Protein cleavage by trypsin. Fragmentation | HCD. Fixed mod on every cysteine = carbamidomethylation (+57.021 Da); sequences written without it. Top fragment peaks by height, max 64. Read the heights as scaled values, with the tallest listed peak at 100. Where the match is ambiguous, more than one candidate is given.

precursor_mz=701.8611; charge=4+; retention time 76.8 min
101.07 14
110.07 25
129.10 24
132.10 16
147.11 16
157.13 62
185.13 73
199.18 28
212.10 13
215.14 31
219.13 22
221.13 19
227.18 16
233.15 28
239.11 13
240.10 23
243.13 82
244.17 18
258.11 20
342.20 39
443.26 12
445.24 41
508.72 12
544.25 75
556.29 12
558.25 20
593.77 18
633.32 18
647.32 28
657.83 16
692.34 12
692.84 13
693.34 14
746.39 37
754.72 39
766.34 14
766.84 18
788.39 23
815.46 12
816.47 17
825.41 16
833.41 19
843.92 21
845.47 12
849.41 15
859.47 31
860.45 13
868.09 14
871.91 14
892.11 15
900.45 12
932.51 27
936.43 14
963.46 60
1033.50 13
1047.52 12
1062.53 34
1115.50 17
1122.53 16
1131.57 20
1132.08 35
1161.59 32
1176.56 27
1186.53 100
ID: IAEQTPVEHLSAVDSASHSVLSTPSNK [99%]
Mods: none; Formula: C119H194N34O44; Theoretical neutral mass: 2803.3988 Da; Explained intensity: 33%; Bond coverage: 13 of 26; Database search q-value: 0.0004; Observed mass: 2803.415 Da; Specificity: one end was not made by the enzyme; Residues the ladder does not order: I1-A2, E3-Q4, P6-V7, E8-H9, S11-D14, S15-H18, S22-T23, P24-N26
Matched peaks:
y1+	147.11
y4+	445.24
y6+	633.32
y7+	746.39
y8+	845.47
y9+	932.51
y13++	657.83
y17++	843.92
y18++	900.45
y20++	1033.50
y22++	1131.57
y22+++	754.72
y23+++	788.39
b2+	185.13
y1-H2O+	129.10
a2+	157.13
Imm-Q	101.07
Imm-H	110.07
y22++ M+1	1132.08